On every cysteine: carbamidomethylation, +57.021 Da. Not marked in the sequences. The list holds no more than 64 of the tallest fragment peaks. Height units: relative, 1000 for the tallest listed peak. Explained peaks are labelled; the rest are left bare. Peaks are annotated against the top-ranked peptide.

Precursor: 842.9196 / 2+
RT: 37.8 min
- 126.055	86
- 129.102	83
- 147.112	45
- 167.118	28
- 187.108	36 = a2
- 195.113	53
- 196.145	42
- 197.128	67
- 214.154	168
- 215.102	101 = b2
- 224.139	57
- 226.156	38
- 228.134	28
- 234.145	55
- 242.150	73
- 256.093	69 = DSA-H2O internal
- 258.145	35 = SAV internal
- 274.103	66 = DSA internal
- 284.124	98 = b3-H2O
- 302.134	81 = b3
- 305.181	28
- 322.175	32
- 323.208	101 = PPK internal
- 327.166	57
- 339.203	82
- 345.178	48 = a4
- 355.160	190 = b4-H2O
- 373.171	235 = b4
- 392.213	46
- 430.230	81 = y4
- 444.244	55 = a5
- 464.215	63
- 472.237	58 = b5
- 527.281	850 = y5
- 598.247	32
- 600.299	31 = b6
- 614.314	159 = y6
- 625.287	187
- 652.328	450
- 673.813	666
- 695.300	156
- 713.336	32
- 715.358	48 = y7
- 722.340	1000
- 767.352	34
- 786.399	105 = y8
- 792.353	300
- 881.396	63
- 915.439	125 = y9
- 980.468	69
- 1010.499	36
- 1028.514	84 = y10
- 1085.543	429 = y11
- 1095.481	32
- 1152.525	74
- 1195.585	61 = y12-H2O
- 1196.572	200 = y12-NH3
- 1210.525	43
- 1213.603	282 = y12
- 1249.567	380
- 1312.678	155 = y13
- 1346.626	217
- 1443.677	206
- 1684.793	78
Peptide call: VDSAVQGLEATSPPKEG
Confidence in the match: very high, 99%
Also possible: n/a
Mass error: -4.1 ppm; Intensity explained: 42%; Bonds covered: 12 of 16; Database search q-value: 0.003; From protein: Uncharacterized protein (SMACR_00711, A0A8S8ZSX0); Termini: one end was not made by the enzyme; Residues the ladder does not order: V1-D2, P14-G17

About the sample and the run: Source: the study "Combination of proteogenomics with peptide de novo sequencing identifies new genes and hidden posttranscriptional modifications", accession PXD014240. The specimen is from Sordaria macrospora. Experimental condition: strain: R19027 (wild type); genotype: wild type; genome: PRJNA391581; material: mycelium; time: 7 days; medium: BMM liquid medium; method: trypsin digestion, pH 8. Proteolysis: trypsin.